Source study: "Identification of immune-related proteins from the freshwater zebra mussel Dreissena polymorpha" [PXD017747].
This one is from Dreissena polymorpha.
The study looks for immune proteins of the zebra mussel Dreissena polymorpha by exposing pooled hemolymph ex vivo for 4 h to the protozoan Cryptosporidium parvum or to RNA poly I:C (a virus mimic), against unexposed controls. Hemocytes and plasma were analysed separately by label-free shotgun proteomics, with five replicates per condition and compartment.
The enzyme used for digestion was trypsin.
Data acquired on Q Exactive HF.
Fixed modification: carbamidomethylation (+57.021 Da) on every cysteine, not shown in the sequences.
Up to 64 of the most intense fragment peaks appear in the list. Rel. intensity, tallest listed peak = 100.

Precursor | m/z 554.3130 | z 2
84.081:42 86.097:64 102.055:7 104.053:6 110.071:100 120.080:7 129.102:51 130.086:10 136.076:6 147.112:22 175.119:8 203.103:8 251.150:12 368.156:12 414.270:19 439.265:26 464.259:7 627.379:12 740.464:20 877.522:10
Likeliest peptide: TEHLVNPGIK
Est. probability: 99%
Modified residues: none; Chemical formula: C49H82N14O15; Precursor error: +2.7 ppm; Matched intensity: 94%; Backbone bonds with an ion: 5 of 9; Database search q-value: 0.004; From protein: Phosphotransferase (DPMN_066706, A0A9D3YYE7); Protein's organism: Dreissena polymorpha; Measured neutral mass: 1106.611 Da
Ions assigned: 147.112: y(1), 414.270: y(4), 627.379: y(6), 740.464: y(7), 877.522: y(8), 439.265: y(8)²⁺, 368.156: b(3), 129.102: y(1)-H2O, 130.086: y(1)-NH3, 203.103: a(2), 251.150: HL internal, 464.259: HLVN internal, 84.081: imm K-NH3, 86.097: imm L/I, 102.055: imm E, 110.071: imm H